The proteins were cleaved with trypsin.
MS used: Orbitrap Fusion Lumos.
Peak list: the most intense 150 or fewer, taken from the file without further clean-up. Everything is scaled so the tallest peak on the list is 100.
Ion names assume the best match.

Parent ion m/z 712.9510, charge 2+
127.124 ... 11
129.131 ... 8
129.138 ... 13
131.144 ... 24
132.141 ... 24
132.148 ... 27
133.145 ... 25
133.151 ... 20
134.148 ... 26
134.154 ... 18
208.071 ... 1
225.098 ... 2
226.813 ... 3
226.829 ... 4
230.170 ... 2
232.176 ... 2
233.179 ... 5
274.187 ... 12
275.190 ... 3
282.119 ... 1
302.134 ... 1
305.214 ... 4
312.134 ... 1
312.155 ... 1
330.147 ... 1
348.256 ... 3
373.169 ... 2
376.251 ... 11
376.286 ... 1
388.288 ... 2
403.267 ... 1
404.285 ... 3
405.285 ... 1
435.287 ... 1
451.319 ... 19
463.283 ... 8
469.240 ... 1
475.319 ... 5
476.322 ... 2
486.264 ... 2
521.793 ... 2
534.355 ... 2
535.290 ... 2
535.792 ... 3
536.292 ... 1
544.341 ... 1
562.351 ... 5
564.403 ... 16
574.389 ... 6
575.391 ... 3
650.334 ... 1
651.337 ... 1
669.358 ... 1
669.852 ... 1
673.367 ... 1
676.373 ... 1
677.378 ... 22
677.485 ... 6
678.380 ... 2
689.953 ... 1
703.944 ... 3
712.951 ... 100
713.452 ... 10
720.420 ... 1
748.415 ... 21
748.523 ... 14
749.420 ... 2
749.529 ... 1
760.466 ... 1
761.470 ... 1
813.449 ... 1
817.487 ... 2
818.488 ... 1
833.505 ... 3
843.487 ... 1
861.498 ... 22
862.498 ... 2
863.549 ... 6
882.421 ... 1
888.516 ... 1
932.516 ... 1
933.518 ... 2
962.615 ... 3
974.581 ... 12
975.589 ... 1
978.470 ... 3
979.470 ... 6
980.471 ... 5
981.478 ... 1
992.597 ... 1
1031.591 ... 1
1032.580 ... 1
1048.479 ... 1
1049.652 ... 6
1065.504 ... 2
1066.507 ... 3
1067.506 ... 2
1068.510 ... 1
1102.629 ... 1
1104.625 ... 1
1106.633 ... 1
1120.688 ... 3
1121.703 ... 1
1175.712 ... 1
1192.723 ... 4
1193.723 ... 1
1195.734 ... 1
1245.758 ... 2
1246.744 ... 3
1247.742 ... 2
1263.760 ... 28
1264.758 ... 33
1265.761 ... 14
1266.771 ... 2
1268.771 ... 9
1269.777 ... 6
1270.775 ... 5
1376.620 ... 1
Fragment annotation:
y(1) +K(tmtpro)	451.319
y(2) +L	564.403
y(3) +I	677.485
y(4) +A	748.523
y(5) +D	863.549
y(6) +V	962.615
y(7) +S	1049.652
b(1) +(tmtpro)-A	376.251
b(2) +S	463.283
b(3) +V	562.351
b(4) +D	677.378
b(5) +A	748.415
b(6) +I	861.498
b(7) +L	974.581
b(3)-H2O	544.341
b(6)-H2O	843.487
a(1)	348.256
a(2)	435.287
a(3)	534.355
a(5)	720.420
a(6)	833.505
precursor-H2O++	703.944
precursor++	712.951
int. SVD	302.134
int. SVDA	373.169
tag ion	305.214
reporter ion	127.124
reporter ion	129.131
reporter ion	129.138
reporter ion	131.144
reporter ion	132.141
reporter ion	132.148
reporter ion	133.145
reporter ion	133.151
reporter ion	134.148
reporter ion	134.154
b(4) isotope	678.380
precursor++ isotope	713.452
b(5) isotope	749.420
y(4) isotope	749.529
b(6) isotope	862.498
b(7) isotope	975.589
Putative IDs:
  (tmtpro)-ASVDAILK(tmtpro)	firm, 99%
Monoisotopic mass: 1423.8896 Da
Intensity explained: 69%
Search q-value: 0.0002
Order taken from the database: none